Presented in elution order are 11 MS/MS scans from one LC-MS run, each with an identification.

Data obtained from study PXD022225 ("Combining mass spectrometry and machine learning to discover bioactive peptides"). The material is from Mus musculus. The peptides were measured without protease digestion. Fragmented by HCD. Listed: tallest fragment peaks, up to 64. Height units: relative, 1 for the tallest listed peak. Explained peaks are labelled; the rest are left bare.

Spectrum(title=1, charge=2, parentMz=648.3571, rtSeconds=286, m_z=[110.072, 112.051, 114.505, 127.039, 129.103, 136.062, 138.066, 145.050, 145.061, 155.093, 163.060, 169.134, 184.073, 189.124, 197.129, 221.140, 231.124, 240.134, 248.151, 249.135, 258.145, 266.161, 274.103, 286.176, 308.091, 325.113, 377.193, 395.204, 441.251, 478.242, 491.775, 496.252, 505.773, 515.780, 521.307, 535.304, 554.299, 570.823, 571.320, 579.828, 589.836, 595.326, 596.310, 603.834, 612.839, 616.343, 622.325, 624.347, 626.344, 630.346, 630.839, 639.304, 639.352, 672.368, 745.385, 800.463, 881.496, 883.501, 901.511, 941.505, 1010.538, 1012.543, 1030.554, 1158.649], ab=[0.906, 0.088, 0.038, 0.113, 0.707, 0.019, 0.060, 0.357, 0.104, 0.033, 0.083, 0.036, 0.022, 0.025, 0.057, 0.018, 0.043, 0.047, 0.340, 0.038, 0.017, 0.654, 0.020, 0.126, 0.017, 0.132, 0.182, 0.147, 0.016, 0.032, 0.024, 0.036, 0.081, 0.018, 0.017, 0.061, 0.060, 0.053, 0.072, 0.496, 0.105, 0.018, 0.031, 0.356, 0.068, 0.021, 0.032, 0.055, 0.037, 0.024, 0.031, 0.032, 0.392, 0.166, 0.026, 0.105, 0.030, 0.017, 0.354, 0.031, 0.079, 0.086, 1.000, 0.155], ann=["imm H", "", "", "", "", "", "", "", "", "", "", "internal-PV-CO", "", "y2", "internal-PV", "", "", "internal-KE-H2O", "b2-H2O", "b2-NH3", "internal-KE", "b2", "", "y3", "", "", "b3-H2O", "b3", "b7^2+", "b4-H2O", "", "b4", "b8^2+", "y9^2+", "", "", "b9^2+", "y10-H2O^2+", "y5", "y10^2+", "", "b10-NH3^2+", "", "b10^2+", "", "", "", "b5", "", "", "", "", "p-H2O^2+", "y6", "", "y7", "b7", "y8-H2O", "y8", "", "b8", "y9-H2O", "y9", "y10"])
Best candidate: HKETKTREPVA
Probability: 0.99
Mods: none; Monoisotopic mass: 1294.6993 Da; Precursor error: +0.2 ppm; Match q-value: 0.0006; Neutral mass: 1294.700 Da; Order not shown by the fragments: none

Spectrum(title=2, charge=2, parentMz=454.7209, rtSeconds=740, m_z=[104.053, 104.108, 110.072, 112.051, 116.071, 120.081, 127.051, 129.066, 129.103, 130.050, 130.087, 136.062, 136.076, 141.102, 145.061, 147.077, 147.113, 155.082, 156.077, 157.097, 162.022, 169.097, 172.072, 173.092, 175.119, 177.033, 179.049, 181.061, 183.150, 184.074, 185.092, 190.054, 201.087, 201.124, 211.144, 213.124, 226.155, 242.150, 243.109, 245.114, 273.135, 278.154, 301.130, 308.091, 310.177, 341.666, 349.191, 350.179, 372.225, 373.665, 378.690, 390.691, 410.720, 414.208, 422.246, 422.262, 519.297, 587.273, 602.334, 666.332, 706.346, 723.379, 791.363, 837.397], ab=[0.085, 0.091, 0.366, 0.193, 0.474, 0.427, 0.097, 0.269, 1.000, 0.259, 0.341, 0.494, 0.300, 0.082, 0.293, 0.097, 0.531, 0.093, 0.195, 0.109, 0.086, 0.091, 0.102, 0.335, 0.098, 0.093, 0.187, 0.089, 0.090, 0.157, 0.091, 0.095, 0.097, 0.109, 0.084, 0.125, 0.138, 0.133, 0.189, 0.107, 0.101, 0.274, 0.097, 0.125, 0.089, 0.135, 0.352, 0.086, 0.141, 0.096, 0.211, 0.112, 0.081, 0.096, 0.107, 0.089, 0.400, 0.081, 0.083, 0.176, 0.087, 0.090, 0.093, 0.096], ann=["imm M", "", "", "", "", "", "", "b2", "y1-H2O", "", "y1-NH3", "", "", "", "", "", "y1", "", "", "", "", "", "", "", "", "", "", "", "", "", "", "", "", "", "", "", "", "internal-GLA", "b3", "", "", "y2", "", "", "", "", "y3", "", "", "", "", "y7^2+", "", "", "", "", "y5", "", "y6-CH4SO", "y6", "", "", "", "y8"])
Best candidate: AGNM(+15.99)GLAMK
Probability: 0.99
Mods: oxidation on M4; Monoisotopic mass: 907.4256 Da; Precursor error: +1.9 ppm; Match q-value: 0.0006; Neutral mass: 907.427 Da; Order not shown by the fragments: G5-L6

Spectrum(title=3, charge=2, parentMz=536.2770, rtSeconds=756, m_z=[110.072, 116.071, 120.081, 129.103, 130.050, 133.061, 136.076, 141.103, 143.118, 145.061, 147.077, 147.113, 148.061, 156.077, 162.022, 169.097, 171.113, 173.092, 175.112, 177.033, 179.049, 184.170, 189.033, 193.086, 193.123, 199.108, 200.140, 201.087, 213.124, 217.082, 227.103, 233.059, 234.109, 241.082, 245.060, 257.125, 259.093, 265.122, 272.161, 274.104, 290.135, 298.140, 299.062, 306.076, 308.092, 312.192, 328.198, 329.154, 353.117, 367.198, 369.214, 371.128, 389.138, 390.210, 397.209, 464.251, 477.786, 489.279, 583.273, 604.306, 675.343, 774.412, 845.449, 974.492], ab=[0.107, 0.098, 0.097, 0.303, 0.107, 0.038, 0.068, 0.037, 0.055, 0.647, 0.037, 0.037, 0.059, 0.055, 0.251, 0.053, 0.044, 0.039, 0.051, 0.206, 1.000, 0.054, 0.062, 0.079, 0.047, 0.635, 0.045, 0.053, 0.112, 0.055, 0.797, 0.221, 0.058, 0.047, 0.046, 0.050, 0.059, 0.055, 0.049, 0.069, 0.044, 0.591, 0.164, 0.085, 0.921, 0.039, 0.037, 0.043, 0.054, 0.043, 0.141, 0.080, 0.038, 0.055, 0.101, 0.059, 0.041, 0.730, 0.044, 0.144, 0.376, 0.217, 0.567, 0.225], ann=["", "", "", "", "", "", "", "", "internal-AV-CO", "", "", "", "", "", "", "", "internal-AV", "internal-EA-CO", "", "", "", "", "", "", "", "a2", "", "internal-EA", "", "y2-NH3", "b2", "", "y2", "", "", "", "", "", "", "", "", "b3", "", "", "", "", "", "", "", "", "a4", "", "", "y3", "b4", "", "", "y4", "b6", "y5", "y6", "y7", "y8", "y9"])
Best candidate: PEAVADVRQS
Probability: 0.99
Mods: none; Monoisotopic mass: 1070.5356 Da; Precursor error: +3.6 ppm; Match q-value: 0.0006; Neutral mass: 1070.539 Da; Order not shown by the fragments: Q9-S10

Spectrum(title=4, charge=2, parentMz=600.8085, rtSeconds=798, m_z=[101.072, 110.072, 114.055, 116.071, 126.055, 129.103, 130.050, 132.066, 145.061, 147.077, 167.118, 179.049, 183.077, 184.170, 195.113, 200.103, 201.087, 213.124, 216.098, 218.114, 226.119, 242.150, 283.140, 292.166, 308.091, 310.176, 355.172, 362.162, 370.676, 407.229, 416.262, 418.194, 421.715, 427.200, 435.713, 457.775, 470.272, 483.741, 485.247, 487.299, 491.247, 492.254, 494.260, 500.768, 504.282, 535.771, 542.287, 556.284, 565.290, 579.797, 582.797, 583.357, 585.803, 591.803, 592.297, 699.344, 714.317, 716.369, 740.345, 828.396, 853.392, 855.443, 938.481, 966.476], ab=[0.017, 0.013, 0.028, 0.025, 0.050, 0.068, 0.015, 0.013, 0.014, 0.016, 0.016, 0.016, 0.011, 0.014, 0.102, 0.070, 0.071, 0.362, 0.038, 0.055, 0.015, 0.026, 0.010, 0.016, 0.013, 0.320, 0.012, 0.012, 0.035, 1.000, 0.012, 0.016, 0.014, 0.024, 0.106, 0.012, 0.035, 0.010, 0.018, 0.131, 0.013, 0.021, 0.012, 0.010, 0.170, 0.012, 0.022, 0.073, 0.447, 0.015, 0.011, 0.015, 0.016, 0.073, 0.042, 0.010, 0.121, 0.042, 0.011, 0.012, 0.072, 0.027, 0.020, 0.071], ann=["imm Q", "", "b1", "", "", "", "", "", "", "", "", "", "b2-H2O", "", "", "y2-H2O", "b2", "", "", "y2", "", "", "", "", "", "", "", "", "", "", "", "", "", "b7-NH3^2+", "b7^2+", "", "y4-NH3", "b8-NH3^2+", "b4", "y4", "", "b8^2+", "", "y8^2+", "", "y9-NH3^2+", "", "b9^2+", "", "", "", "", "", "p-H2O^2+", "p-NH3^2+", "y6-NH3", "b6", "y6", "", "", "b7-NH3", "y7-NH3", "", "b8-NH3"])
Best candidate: (+42.01)-ASQRNDRIQA
Probability: 0.99
Mods: acetylation on the N-terminus; Monoisotopic mass: 1199.6007 Da; Precursor error: +1.5 ppm; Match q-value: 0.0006; Neutral mass: 1199.602 Da; Order not shown by the fragments: Q3-R4, N5-D6

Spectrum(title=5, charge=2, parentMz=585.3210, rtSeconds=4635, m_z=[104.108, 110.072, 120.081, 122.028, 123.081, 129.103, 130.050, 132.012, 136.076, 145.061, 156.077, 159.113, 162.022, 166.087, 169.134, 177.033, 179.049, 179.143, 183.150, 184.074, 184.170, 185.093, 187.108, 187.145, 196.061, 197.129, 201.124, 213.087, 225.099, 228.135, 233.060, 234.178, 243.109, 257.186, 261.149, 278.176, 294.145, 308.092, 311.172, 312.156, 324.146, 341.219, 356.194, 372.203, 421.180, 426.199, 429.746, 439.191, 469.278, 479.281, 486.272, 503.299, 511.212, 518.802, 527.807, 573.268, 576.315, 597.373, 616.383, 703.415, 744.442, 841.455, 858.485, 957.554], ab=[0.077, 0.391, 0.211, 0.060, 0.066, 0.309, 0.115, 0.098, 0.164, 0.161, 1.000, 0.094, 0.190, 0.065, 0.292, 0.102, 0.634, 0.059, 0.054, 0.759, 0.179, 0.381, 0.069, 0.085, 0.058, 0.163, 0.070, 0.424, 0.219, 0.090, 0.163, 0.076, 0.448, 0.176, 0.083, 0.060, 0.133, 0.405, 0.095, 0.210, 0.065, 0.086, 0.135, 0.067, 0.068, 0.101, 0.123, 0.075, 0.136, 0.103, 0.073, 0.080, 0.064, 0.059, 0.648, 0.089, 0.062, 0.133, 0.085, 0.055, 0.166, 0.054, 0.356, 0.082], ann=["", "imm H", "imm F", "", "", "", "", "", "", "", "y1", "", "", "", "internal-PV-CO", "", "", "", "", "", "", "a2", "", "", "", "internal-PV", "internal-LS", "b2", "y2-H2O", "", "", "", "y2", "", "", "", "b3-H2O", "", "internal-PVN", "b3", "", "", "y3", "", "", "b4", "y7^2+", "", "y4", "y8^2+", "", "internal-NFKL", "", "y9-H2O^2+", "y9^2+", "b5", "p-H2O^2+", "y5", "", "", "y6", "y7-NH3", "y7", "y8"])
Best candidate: DPVNFKLLSH
Probability: 0.99
Mods: none; Monoisotopic mass: 1168.6241 Da; Precursor error: +2.9 ppm; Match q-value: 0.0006; Neutral mass: 1168.627 Da; Order not shown by the fragments: none

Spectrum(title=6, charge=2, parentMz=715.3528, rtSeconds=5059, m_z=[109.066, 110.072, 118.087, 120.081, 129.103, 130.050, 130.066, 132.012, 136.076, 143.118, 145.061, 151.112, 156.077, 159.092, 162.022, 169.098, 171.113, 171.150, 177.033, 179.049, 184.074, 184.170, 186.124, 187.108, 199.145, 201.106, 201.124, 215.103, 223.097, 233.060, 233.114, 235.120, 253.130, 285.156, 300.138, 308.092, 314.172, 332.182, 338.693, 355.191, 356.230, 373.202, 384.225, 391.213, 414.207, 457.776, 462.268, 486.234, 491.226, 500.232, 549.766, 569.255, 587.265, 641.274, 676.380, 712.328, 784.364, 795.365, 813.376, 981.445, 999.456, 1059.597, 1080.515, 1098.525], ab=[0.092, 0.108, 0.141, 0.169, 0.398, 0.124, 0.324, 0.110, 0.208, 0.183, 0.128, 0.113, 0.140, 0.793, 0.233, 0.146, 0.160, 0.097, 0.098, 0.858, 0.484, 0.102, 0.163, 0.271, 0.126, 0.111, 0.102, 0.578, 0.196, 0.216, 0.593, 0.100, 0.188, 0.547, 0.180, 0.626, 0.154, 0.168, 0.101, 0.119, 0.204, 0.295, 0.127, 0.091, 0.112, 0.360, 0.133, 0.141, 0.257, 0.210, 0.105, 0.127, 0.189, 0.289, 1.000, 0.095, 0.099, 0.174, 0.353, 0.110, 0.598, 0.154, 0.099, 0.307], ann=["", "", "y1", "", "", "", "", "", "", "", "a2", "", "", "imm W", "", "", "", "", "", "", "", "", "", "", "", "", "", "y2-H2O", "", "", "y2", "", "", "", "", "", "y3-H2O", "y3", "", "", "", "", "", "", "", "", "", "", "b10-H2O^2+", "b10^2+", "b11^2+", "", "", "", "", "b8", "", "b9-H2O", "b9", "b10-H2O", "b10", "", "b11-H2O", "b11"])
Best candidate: DGPGGKEATWVVDV
Probability: 0.90
Mods: none; Monoisotopic mass: 1428.6885 Da; Precursor error: +1.8 ppm; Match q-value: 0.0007; Neutral mass: 1428.691 Da; Order not shown by the fragments: D1-A8

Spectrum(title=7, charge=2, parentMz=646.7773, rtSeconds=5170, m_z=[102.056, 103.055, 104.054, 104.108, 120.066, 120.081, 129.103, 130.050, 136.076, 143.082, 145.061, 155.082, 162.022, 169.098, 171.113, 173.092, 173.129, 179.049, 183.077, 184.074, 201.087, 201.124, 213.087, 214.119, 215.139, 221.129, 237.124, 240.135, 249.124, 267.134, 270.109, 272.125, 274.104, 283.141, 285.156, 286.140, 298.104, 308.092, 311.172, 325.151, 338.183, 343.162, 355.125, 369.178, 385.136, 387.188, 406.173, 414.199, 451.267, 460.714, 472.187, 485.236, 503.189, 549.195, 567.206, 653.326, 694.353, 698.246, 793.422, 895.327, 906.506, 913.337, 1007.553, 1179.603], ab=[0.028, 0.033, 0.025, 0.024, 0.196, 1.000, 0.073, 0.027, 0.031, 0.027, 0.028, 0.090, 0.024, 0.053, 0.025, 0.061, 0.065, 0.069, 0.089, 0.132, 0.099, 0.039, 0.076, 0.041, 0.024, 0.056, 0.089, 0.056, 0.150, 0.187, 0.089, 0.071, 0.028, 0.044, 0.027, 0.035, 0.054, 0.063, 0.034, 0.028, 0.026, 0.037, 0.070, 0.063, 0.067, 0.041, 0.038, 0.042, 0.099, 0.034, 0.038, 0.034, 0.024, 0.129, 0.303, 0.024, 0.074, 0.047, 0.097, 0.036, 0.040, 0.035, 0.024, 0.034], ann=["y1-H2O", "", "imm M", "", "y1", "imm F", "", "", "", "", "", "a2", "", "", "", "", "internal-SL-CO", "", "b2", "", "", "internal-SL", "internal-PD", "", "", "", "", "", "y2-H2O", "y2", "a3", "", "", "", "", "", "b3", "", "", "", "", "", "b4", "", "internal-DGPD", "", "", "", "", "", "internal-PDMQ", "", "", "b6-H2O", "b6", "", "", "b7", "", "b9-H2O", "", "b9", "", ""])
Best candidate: (-17.03)-QADGPDMQSLFT
Probability: 0.99
Mods: cyclisation to pyroglutamate on the N-terminus; Monoisotopic mass: 1291.5391 Da; Precursor error: +0.8 ppm; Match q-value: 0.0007; Neutral mass: 1291.540 Da; Order not shown by the fragments: Q1-A2, P5-D6, Q8-S9
Probably mixed in: AEAAAAPAPAAGPGQMSFTFA (3+), giving b2 201.087, y2 237.124, b3 272.125, b4 343.162, b5 414.199, b6 485.236, b8 653.326

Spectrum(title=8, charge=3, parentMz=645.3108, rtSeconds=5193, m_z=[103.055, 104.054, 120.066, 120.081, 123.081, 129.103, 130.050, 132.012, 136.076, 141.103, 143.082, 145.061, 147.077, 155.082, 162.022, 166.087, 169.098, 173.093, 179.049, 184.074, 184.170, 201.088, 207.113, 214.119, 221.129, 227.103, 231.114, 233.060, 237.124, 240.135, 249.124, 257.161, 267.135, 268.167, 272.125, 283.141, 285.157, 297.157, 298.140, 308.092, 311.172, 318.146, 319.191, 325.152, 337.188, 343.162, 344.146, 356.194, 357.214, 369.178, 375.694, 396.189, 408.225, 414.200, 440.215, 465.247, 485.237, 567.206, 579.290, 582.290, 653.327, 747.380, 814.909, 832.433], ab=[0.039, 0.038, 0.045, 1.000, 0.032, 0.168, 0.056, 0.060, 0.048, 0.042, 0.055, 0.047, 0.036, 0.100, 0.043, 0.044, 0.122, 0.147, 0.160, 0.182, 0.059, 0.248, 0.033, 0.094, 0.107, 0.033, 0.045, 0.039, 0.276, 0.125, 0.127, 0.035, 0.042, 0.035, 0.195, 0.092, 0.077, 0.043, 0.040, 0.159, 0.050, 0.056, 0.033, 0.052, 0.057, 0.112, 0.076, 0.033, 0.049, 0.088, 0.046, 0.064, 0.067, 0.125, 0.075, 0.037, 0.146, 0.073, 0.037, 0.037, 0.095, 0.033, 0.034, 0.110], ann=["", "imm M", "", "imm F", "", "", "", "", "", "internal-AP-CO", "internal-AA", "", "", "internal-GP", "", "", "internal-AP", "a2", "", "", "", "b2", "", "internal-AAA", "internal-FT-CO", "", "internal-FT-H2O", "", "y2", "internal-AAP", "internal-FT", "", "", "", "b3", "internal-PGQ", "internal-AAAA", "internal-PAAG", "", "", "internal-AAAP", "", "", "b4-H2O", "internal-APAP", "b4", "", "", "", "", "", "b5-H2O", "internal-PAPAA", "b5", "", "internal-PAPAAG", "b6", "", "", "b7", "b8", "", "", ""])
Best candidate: AEAAAAPAPAAGPGQMSFTFA
Probability: 0.90
Mods: none; Monoisotopic mass: 1932.9040 Da; Precursor error: +3.4 ppm; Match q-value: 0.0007; Neutral mass: 1932.911 Da; Order not shown by the fragments: A1-E2, P9-T19, F20-A21

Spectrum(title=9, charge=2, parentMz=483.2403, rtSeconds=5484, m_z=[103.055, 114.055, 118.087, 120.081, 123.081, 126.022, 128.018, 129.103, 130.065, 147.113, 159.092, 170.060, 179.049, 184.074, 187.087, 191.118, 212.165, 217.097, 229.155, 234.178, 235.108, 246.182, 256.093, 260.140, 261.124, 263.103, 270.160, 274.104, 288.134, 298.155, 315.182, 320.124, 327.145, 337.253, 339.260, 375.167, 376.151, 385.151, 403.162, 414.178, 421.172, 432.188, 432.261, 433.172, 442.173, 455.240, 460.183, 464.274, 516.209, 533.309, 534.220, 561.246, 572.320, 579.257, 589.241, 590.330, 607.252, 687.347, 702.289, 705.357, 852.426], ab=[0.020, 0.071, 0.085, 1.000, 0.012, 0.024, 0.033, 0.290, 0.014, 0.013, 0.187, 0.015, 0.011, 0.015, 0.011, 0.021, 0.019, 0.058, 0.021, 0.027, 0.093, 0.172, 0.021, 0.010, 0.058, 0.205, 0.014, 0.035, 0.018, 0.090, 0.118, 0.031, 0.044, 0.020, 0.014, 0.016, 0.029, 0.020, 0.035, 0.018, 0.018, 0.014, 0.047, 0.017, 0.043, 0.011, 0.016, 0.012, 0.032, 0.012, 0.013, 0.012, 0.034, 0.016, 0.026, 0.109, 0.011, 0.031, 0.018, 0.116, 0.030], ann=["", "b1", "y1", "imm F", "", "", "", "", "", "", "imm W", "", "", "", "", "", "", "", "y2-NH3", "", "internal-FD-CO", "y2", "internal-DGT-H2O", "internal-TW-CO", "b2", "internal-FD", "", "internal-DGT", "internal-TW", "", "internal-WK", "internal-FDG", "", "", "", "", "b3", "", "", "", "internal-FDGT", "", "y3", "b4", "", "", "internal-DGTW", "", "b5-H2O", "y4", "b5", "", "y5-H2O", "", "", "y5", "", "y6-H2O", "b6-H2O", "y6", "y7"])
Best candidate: (+42.01)-AFDGTWKV
Probability: 0.99
Mods: acetylation on the N-terminus; Monoisotopic mass: 964.4654 Da; Precursor error: +0.6 ppm; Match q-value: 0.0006; Neutral mass: 964.466 Da; Order not shown by the fragments: none

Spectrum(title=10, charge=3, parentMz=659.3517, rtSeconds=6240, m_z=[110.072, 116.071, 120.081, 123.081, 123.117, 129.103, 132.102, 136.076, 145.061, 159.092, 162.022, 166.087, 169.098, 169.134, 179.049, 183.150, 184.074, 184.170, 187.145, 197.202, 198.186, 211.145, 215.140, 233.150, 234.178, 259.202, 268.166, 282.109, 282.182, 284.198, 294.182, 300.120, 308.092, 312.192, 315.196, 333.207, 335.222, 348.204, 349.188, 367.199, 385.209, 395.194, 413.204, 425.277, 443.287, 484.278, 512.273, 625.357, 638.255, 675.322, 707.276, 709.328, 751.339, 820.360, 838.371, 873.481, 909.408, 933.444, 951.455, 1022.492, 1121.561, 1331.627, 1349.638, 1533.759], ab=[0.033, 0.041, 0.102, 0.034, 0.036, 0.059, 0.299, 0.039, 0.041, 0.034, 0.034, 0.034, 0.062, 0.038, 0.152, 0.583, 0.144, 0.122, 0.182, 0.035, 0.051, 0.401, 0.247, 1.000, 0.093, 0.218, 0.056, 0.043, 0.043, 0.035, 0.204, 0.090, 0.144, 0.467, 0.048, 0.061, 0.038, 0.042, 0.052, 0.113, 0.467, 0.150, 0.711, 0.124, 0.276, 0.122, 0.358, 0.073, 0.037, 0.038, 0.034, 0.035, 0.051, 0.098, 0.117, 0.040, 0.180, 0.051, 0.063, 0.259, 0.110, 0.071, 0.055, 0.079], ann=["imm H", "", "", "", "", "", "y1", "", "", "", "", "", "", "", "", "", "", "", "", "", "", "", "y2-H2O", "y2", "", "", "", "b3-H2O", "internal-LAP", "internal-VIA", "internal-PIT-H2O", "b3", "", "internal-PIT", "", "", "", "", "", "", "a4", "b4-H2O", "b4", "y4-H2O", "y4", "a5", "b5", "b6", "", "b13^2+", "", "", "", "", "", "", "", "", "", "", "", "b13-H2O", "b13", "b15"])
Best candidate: (-17.03)-QSTLVIAEHANDSLAPITL
Probability: 0.90
Mods: cyclisation to pyroglutamate on the N-terminus; Monoisotopic mass: 1975.0262 Da; Precursor error: +3.6 ppm; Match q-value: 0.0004; Neutral mass: 1975.033 Da; Order not shown by the fragments: Q1-T3, A7-S13, L14-A15, P16-I17

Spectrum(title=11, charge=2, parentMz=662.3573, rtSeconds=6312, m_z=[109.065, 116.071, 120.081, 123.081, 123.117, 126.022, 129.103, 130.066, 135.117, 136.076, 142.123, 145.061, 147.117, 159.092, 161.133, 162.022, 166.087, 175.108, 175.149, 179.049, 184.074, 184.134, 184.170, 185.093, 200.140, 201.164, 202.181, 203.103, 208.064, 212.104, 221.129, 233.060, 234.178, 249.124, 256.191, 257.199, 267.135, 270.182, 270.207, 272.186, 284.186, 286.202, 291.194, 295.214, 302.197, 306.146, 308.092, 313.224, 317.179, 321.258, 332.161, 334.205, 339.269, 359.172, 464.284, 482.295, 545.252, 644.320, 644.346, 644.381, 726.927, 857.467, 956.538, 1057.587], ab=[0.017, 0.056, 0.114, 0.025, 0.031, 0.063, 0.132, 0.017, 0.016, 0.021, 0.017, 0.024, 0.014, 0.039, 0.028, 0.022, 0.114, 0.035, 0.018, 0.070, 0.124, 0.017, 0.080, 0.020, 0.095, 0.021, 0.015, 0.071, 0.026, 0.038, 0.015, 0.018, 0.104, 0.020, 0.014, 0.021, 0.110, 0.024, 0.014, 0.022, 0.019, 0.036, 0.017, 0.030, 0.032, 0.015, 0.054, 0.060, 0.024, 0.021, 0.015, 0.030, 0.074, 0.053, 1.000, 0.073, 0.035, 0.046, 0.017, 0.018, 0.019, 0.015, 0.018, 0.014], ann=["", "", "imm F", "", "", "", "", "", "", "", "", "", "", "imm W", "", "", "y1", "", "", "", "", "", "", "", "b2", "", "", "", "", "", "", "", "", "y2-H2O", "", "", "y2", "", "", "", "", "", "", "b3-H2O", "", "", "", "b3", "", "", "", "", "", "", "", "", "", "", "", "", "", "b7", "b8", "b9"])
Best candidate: AKIPNFWVTTF
Probability: 0.99
Mods: none; Monoisotopic mass: 1322.7023 Da; Precursor error: -1.7 ppm; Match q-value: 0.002; Neutral mass: 1322.700 Da; Order not shown by the fragments: A1-K2, P4-W7